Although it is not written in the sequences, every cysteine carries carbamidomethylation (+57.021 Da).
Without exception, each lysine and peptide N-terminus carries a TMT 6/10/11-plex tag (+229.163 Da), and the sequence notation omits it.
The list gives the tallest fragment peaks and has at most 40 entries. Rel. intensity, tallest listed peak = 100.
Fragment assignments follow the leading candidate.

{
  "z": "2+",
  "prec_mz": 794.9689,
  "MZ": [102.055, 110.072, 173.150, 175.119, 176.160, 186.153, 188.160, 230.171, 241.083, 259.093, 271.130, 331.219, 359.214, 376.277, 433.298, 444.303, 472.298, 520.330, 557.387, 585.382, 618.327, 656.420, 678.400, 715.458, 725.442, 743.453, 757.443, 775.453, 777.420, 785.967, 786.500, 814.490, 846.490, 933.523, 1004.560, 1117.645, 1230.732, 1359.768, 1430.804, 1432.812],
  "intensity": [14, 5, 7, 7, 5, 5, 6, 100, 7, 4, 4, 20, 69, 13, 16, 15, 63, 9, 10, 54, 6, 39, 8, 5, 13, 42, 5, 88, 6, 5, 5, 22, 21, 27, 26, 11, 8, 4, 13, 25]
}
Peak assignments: 376.277 -> y1, 433.298 -> y2, 520.330 -> y3, 678.400 -> y5, 775.453 -> y6, 846.490 -> y7, 933.523 -> y8, 1004.560 -> y9, 1117.645 -> y10, 1230.732 -> y11, 359.214 -> b1, 472.298 -> b2, 585.382 -> b3, 656.420 -> b4, 743.453 -> b5, 814.490 -> b6, 757.443 -> y6-18, 725.442 -> b5-18, 331.219 -> a1, 444.303 -> a2, 557.387 -> a3, 715.458 -> a5, 786.500 -> a6, 785.967 -> precursor-18^2+, 102.055 -> immonium E, 230.171 -> whole tag
Match: ELLASAPTGSGK
Match confidence: 99%
Mods: only the fixed ones | Chemical formula: C64[13C]8H123N15[15N]2O22 | Calculated monoisotopic mass: 1587.9238 Da | Matched intensity: 87% | Cleavages seen: 10 of 11 | Neutral mass: 1587.923 Da | Order taken from the database: T8-G9

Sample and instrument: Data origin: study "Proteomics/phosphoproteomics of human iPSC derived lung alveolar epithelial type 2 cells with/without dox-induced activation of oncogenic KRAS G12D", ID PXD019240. The sample under study is from Homo sapiens. Digestion was done with trypsin. Instrument: Q Exactive HF-X. Peaks come from MaxQuant's processed lists, in which most multiply charged fragments are given as 1+.